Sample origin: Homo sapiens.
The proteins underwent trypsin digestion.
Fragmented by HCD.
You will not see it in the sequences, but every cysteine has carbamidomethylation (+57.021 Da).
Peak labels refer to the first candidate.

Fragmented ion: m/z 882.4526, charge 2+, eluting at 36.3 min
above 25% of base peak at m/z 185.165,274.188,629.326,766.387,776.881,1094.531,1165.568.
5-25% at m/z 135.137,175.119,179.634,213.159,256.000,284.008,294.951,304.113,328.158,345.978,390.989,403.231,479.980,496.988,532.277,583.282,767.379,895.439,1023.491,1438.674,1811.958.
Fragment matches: 629.326: y(5); 766.387: y(6); 274.188: y(2); 1094.531: y(9); 185.165: a(2); 1165.568: y(10); 767.379: y(14)-H2O++; 895.439: y(7); 1023.491: y(8); 175.119: y(1); 403.231: y(3); 1438.674: y(13); 213.159: b(2); 583.282: y(10)++; 532.277: y(4)
Sequences that fit:
  VILGSEAAQQ(+0.98)HPEEVR - 90%
  VILGSEAAQ(+0.98)QHPEEVR - 5%
Mods: deamidation on Q10
Chemical formula: C75H122N22O27
Calculated monoisotopic mass: 1762.8850 Da
Intensity explained: 78%
Bonds covered: 12 of 15
From protein: Dipeptidyl peptidase 3 (DPP3, Q9NY33)
Protein positions: 126-141
Observed mass: 1762.891 Da
Stretches of unproven order: V1-I2, G4-E6